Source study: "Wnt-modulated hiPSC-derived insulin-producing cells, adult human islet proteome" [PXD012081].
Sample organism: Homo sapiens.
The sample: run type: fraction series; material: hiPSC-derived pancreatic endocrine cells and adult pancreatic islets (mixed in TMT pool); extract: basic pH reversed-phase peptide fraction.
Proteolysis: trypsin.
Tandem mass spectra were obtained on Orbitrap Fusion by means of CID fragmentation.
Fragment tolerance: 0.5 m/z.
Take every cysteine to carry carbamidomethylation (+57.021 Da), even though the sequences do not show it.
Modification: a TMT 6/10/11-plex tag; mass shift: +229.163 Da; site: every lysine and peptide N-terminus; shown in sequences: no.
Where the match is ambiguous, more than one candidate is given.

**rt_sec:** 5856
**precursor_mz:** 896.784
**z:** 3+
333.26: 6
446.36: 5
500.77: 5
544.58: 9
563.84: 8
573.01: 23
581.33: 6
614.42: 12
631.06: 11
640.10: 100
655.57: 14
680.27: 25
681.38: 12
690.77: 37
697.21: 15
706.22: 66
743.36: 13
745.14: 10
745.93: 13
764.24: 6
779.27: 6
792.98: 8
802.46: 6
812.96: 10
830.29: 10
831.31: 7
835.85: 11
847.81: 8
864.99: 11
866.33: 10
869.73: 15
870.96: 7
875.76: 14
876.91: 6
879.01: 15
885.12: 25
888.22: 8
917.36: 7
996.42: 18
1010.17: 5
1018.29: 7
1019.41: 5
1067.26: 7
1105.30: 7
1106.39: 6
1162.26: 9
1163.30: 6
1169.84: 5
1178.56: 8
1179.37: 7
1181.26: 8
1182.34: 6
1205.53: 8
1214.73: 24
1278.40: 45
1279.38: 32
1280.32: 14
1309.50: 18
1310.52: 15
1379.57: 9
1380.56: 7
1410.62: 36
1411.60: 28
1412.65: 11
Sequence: ATLVESSTSGFTPGGGGSSVSM[Oxidation]IASR (confident)
Mods: oxidation on M22; Cleavages seen: 13 of 25; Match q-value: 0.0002; Protein match: Nuclear autoantigenic sperm protein (NASP, P49321); Observed mass: 2687.330 Da
Fragment ions:
333.26  y3
446.36  y4
614.42  b4
640.10  y14^2
680.27  y6
681.38  y6+i
690.77  y15^2
743.36  b5
779.27  y7
830.29  b6
835.85  y18^2
866.33  y8
917.36  b7
1018.29  b8
1019.41  b8+i
1067.26  y11
1178.56  b23^2
1278.40  y14
1279.38  y14+i
1309.50  b11
1310.52  b11+i
1379.57  y15
1380.56  y15+i
1410.62  b12
1411.60  b12+i